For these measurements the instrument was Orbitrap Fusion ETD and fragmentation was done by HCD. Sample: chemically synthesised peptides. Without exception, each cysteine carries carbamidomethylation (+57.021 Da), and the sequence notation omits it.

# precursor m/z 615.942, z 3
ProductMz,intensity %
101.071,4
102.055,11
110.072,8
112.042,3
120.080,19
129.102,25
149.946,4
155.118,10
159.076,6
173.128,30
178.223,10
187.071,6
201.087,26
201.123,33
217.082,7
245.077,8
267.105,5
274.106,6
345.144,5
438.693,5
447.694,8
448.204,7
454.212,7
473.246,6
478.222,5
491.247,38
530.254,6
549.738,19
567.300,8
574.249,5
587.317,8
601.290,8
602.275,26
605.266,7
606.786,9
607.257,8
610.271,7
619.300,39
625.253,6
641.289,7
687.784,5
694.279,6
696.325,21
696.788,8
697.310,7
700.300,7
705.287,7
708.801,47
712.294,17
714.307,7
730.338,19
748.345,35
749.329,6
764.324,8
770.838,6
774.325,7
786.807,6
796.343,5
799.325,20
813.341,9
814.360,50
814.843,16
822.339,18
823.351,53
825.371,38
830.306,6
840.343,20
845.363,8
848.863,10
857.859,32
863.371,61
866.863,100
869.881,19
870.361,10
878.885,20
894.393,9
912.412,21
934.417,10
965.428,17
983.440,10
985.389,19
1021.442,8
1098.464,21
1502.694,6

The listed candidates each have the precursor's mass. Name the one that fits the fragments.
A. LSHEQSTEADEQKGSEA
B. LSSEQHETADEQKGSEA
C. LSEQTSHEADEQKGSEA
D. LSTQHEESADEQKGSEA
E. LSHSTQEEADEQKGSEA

D
Ion matches (b and y): 15 for A, 15 for B, 15 for C, 19 for D and 15 for E.

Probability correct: 99%
Interpreted peaks:
y5 491.247
y6 619.300
y7 748.345
y8 863.371
y9 934.417
y10 1021.442
y13^2 708.801
y15^2 823.351
y16^2 866.863
b2 201.123
b6 696.325
b7 825.371
b8 912.412
b9 983.440
b10 1098.464
b10^2 549.738
b14^2 770.838
b15^2 814.360
b16^2 878.885
y2-H2O 201.087
y4-H2O 345.144
y6-H2O 601.290
y6-NH3 602.275
y7-H2O 730.338
y8-H2O 845.363
y14-NH3^2 764.324
y15-NH3^2 814.843
y16-H2O^2 857.859
b8-H2O 894.393
b8-H2O^2 447.694
b9-H2O 965.428
b16-H2O^2 869.881
b16-NH3^2 870.361
a2 173.128
prec-NH3^3 610.271
int(SA) 159.076
int(AD) 187.071
int(ES) 217.082
int(DE) 245.077
int(HE) 267.105
int(SAD) 274.106
immonium Q 101.071
immonium E 102.055
immonium H 110.072